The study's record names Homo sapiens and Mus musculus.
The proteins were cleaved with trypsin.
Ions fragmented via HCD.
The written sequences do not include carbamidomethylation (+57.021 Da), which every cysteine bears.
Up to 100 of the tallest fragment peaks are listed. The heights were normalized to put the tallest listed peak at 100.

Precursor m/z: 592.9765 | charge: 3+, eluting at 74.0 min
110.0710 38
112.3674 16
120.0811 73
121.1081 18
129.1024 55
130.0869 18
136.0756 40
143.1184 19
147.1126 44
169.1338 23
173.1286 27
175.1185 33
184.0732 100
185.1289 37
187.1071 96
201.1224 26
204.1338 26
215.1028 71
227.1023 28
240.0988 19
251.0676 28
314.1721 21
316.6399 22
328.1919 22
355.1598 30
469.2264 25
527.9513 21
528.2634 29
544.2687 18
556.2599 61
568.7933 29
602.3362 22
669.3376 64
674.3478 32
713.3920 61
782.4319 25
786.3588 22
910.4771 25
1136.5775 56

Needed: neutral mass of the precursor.
1775.908 Da, the result of (m/z minus 1.00728) times 3.

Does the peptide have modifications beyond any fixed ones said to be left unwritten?
None.

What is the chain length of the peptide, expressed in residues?
15 residues.

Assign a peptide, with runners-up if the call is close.
DVLAEIPEQLLSYMR
Confidence: 99%
Not ruled out: none found

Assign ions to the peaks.
136.0756 is Imm-Y, 173.1286 is LS-CO internal, 175.1185 is y1, 185.1289 is LA internal, 187.1071 is a2, 201.1224 is LS internal, 215.1028 is b2, 227.1023 is PE internal, 314.1721 is LAE internal, 328.1919 is b3, 355.1598 is PEQ internal, 469.2264 is y3, 528.2634 is b5, 556.2599 is y4, 568.7933 is y9++, 669.3376 is y5, 782.4319 is y6, 910.4771 is y7, 1136.5775 is y9

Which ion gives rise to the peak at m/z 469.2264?
The ion observed at m/z 469.2264 is y3. It represents the last 3 residues (YMR), charge 1+.

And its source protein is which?
Copine-9 (CPNE9, Q8IYJ1, Homo sapiens), residues 516 to 530 (other genes whose proteins hold it: 1).